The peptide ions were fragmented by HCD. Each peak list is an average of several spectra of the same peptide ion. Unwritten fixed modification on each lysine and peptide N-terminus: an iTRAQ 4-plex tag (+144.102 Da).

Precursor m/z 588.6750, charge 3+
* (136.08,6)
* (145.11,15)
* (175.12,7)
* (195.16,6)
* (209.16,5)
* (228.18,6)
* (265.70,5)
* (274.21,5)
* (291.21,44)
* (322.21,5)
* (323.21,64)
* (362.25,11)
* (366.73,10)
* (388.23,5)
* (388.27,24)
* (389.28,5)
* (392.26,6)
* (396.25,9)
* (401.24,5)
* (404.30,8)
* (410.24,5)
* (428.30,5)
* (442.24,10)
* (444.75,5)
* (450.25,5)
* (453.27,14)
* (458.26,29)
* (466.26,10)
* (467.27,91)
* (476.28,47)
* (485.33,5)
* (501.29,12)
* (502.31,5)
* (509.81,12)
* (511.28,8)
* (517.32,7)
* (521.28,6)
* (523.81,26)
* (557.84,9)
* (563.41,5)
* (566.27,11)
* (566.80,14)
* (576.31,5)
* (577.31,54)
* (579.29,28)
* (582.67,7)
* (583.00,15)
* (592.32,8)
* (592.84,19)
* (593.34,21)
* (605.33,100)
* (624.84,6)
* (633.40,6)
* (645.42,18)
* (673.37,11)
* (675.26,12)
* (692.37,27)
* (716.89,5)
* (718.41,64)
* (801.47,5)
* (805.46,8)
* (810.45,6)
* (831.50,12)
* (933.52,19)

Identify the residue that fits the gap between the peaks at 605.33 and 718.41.
Gap of 113.08 observed, consistent with residue mass 113.08 for leucine or isoleucine (L/I).

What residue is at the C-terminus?
Arginine, R.

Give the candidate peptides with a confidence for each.
KLDSSNLLESTLR
Assignment confidence: secure, 99%
Runners-up: none in contention

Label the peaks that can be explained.
175.12 y1 +R
476.28 y4 +STL
605.33 y5 +E
718.41 y6 +L
831.50 y7 +L
209.16 b1²⁺ +K
265.70 b2²⁺ +L
645.42 b3 +D
323.21 b3²⁺
366.73 b4²⁺ +S
410.24 b5²⁺ +S
933.52 b6 +N
467.27 b6²⁺
523.81 b7²⁺ +L
801.47 b5-H2O
401.24 b5-H2O²⁺
582.67 parent-H2O³⁺
583.00 parent-NH3³⁺
145.11 whole tag

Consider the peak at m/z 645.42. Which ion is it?
m/z 645.42: b3, the first 3 residues (KLD), charge 1+.